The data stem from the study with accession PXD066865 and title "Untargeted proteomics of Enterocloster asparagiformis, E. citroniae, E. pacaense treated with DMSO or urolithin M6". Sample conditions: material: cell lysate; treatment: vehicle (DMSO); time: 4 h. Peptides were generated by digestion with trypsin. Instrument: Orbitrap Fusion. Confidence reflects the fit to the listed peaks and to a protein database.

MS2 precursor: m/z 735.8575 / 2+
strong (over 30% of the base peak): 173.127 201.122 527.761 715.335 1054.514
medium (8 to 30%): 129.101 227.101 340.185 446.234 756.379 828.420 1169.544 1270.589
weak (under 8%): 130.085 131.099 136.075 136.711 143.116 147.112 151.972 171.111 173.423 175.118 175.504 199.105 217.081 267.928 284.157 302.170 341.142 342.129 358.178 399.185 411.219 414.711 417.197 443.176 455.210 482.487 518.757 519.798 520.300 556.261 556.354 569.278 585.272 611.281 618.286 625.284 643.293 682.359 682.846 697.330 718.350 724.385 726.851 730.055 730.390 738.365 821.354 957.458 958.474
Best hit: TVTDPELPGDAAER, almost certain, 99%
Modifications: none; Cleavages seen: 9 of 13; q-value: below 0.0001; Protein match: D-alanine--D-alanine ligase (ddl, C0D8D3); Location: 266-279
Peak identities: 715.34 y7; 1054.51 y10; 173.13 a2; 527.76 y10++; 201.12 b2; 1270.59 y12; 828.42 y8; 227.10 PE internal; 340.19 PEL internal; 1169.54 y11; 756.38 b7; 446.23 y4; 417.20 b4; 957.46 y9; 342.13 DPE internal; 399.19 b4-H2O; 738.37 b7-H2O; 302.17 b3; 414.71 y8++; 443.18 TDPE internal; 618.29 y6; 625.28 b6-H2O; 643.29 b6; 175.12 y1; 518.76 y10-H2O++; 217.08 TD internal; 455.21 DPEL internal; 726.85 prec-H2O++; 697.33 y7-H2O; 284.16 b3-H2O; 341.14 PGDA internal; 585.27 y11++